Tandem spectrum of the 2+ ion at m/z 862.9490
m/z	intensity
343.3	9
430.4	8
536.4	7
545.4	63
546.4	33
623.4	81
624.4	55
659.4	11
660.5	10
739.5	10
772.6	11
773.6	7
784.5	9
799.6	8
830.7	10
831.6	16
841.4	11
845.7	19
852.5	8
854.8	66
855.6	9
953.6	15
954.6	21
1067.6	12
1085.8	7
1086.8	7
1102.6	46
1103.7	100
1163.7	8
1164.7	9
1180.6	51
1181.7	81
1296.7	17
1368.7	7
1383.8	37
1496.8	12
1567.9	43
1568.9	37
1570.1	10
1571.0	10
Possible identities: {"(tmt)-LSDNLTNDSC(cam)K(tmt)": "almost certain"}
Mods: a TMT 6/10/11-plex tag on the N-terminus, carbamidomethylation on C10 and a TMT 6/10/11-plex tag on K11
Elemental formula: C65[13C]8H123N17[15N]2O26S
Calculated monoisotopic mass: 1723.8816 Da
Precursor mass error: +1.0 ppm
Explained intensity: 41%
Measured neutral mass: 1723.883 Da
Specificity: one end was not made by the enzyme
Marked peaks: b1+ = 343.3 | b2+ = 430.4 | y2+ = 536.4 | b3+ = 545.4 | y3+ = 623.4 | b4+ = 659.4 | b5+ = 772.6 | b5+ isotope = 773.6 | y5+ = 852.5 | precursor-NH3++ = 854.8 | b6-H2O+ = 855.6 | y6+ = 953.6 | b8-NH3+ = 1085.8 | b8+ = 1102.6 | y8-NH3+ = 1163.7 | y8+ = 1180.6

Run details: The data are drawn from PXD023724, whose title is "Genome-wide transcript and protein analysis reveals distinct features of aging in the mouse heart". Sample origin: Mus musculus. Conditions of this sample: strain: Diversity Outbred; material: heart; mixed in run: 10 mice of ages 6, 12 and 18 months, both sexes. Proteins were subjected to digestion with trypsin. Fragmentation by CID; spectra measured on Orbitrap Fusion. The fragment scans are low resolution (about ±0.5 m/z).